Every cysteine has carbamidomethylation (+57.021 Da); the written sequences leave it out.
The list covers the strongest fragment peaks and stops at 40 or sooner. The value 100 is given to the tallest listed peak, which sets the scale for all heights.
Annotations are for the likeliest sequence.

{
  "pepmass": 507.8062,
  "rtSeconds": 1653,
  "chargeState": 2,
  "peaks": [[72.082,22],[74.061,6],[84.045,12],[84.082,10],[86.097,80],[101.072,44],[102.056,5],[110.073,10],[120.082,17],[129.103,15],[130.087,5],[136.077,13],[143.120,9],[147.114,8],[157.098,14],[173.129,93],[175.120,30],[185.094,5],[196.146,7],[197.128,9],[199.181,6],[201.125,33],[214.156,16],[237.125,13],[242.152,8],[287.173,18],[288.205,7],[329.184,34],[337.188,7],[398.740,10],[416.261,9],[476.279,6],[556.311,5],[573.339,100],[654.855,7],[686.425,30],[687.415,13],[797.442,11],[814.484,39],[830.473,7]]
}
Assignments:
ion	m/z
y1 +R	175.120
y5	573.339
y5 2+	287.173
y6 +L	686.425
y7 +Q	814.484
b2 +SI	201.125
b3 +Q	329.184
y5-NH3	556.311
y7-H2O 2+	398.740
a2	173.129
IQ-CO internal	214.156
IQ internal	242.152
Imm-V	72.082
Imm-T	74.061
Imm-Q-NH3	84.045
Imm-L/I	86.097
Imm-Q	101.072
What it could be:
  SIQLPTTVR - confident, 99%
Calculated monoisotopic mass: 1013.5869 Da
Precursor error: +10.7 ppm
Bond coverage: 4 of 8
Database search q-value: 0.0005
From protein: Aminopeptidase N (ANPEP, P15144)
Position in protein: 529-537
Neutral mass: 1013.598 Da
Stretches of unproven order: S1-I2, P5-V8

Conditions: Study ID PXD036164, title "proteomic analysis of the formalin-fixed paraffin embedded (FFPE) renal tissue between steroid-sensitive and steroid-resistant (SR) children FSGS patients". The biological material was derived from Homo sapiens. Conditions of this sample: material: kidney biopsy, formalin-fixed paraffin-embedded; clinical group: focal segmental glomerulosclerosis (children). Digested with trypsin. Instrument and fragmentation method: Q Exactive HF, HCD.